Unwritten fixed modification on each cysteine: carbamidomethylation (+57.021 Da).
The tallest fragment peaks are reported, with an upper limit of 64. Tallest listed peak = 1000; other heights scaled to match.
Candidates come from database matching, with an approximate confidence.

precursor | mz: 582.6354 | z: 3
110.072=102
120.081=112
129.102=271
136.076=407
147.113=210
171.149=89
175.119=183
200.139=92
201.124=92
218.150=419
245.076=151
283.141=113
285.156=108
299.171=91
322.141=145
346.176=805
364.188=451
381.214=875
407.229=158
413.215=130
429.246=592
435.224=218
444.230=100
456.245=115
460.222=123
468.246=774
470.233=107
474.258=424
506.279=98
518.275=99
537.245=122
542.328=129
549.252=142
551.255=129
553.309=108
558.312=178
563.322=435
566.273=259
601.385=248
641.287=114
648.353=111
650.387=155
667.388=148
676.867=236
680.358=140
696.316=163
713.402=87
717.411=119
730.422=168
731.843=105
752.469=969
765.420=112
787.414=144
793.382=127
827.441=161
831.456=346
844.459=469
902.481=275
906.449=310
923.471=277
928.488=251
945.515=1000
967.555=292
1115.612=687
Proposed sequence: ESLGPM[Oxidation]GINTENALKR
Conf.: confident
Also possible: none
Elemental formula: C72H124N22O26S
Mass error: +3.8 ppm
Cleavages seen: 8 of 15
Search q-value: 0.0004
Identified fragments: 175.119 is y1+, 200.139 is y3-NH3++, 285.156 is internal-GIN, 299.171 is internal-NAL, 407.229 is y7-H2O++, 558.312 is y10++, 601.385 is y5+, 648.353 is y12-CH4SO++, 680.358 is y12++, 713.402 is y6-NH3+, 730.422 is y6+, 765.420 is y14++, 831.456 is y7+, 928.488 is y8-NH3+, 945.515 is y8+, 1115.612 is y10+

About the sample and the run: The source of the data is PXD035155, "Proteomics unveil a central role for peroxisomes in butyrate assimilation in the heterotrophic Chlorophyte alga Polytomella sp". Sample: Polytomella sp. SAG 198.80. Sample conditions: strain: SAG 198.80; material: cells; medium: HAP medium with acetate (1 gC/L); time: exponential growth phase. Proteins were subjected to digestion with trypsin. Spectra were acquired on Q Exactive HF.